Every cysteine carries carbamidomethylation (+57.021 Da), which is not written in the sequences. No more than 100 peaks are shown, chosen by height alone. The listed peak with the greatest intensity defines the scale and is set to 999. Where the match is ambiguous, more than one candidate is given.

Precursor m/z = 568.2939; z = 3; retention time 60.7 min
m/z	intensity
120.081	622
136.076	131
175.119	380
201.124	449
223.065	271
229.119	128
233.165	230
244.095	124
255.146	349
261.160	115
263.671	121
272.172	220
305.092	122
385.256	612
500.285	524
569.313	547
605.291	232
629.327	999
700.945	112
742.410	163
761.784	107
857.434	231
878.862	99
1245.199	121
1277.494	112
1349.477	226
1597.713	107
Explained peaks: 175.119: y1 | 272.172: y2 | 385.256: y3 | 500.285: y4 | 629.327: y5 | 742.410: y6 | 857.434: y7 | 261.160: b2 | 605.291: b5 | 255.146: y2-NH3 | 233.165: a2 | 201.124: internal DI-CO | 229.119: internal DI | 244.095: internal QD | 120.081: imm F
Peptide: FLQTDIQDIEDLPR
Posterior probability: 0.99
Mods: none | Calculated monoisotopic mass: 1701.8574 Da | Error: +1.5 ppm | Backbone bonds with an ion: 9 of 13

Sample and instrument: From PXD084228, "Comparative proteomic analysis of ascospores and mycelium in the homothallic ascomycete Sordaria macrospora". Organism of origin: Sordaria macrospora. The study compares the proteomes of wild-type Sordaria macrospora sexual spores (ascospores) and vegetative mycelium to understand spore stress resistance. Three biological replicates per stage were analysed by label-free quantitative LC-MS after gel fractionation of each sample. The sample: genotype: wild type; medium: SWG medium. The proteins had been digested by trypsin. Mass spectrometer Q Exactive HF, fragmentation HCD.